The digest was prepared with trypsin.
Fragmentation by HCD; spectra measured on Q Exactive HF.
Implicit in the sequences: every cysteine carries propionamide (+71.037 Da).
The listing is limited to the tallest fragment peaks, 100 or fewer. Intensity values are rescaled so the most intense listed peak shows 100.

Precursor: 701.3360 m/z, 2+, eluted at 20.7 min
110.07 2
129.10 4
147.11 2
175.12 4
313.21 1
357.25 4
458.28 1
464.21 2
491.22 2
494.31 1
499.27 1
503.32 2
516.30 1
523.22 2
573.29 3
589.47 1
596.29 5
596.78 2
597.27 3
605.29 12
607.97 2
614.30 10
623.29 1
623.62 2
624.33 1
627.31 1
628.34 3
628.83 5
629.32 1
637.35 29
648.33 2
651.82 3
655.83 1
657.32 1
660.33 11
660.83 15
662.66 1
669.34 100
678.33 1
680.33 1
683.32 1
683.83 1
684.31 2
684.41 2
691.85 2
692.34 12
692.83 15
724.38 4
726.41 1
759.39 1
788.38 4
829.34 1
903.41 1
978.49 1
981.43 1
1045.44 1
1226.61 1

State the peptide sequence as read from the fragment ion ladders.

In neutral form, the 2+ precursor at m/z 701.3360 has a mass of 1400.657 Da.

y ions in order from the C-terminus, measured from water plus a proton (19.018):
y1 147.11: +128.09 = K
y3 357.25: +210.14 = a mass that would fit L/I + P
y4 494.31: +137.06 = H
y6 788.38: +294.07 = perhaps M(+15.99) + M(+15.99)
y7 903.41: +115.03 = D
Beyond the last y ion, up to the whole peptide (MH+): 498.25 = residues left unassigned

b series from the N-terminal end, starting value H+ (1.007):
b2 313.21: +312.20 = perhaps R + R
b 499.27: +186.06 = a mass that would fit W, or A + D, or E + G
b 614.30: +115.03 = D
b 1045.44: +431.14 = residues left unassigned
From the last b ion up to MH+ less water: 338.21 = residues left unassigned

Sequence with mass gaps: <gap 312.20><gap 186.06>D<gap 294.07>H<gap 210.14>K.

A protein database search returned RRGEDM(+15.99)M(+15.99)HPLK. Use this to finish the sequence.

- RR: calculated 312.202, observed 312.20
- GE: calculated 186.064, observed 186.06
- M(+15.99)M(+15.99): calculated 294.071, observed 294.07
- PL: calculated 210.137, observed 210.14
Whole peptide: calculated 1400.665 Da, measured 1400.657.

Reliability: good
Explained peaks:
immonium H: 110.07
y1-H2O+: 129.10
y1+: 147.11
b2+: 313.21
y3+: 357.25
y4+: 494.31
b4+: 499.27
b8++: 523.22
b5-H2O+: 596.29
b5-NH3+: 597.27
b5+: 614.30
y10++: 623.29
precursor-CH4SO++: 669.34
precursor-H2O++: 692.34
precursor-NH3++: 692.83
y6-CH4SO+: 724.38
y6+: 788.38
y7+: 903.41
b8-CH4SO+: 981.43
b8+: 1045.44